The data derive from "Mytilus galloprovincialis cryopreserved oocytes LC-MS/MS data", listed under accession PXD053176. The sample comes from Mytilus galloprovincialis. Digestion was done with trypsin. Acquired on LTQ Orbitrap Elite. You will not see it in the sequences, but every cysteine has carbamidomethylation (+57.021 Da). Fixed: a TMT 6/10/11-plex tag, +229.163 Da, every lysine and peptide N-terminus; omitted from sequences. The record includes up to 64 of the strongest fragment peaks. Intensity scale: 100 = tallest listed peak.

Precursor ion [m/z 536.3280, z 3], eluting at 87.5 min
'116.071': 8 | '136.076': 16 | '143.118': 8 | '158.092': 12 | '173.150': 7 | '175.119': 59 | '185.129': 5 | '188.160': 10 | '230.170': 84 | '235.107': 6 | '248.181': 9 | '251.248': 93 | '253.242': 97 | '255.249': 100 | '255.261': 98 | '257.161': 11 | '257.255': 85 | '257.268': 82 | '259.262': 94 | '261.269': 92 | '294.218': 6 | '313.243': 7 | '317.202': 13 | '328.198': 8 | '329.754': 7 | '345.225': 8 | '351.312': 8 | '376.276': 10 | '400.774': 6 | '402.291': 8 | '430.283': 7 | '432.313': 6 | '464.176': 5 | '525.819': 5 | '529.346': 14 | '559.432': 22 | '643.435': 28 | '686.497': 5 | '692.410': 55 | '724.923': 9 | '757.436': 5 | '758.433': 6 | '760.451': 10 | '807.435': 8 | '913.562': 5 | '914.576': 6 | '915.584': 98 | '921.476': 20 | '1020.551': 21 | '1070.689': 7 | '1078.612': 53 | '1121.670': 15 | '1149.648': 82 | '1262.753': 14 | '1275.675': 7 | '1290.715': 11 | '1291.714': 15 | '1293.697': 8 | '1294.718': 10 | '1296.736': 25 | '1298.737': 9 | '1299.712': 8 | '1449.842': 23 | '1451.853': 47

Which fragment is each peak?
175.119: y1, 345.225: y3, 529.346: y5, 692.410: y6, 807.435: y7, 921.476: y8, 1020.551: y9, 294.218: b1++, 686.497: b2, 400.774: b3++, 1262.753: b7, 158.092: y1-NH3, 257.161: y2-NH3, 328.198: y3-NH3, 559.432: a1, 464.176: int. NDYA, 136.076: imm(Y), 230.170: tag ion

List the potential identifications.
1. KVNDYALAVR (confidence 99%)

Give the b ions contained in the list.
b1, b2, b3 and b7.